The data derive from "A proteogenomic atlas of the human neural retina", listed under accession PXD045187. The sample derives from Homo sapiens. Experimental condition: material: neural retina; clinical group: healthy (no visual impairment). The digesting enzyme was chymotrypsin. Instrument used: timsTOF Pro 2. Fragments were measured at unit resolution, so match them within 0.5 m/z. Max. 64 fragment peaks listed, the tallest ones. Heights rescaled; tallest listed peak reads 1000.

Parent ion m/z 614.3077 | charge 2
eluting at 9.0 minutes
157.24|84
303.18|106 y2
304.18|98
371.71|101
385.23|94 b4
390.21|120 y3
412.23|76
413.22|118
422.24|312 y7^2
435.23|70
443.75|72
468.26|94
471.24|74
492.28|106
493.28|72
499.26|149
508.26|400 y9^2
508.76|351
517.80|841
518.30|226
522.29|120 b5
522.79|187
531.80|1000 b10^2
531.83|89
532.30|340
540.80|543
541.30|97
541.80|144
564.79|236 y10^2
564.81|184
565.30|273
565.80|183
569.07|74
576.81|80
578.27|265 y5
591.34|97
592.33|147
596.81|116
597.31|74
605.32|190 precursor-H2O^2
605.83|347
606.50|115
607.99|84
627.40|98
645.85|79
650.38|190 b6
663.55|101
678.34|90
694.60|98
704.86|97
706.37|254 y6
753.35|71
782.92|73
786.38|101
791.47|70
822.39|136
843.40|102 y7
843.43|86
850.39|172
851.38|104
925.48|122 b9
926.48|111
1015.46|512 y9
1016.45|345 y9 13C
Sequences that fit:
- VIGDHKSTSHF [99%]
Matched intensity: 38%
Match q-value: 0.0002
Source protein: Small acidic protein (SMAP, O00193)
Organism: Homo sapiens
Precursor neutral mass: 1226.601 Da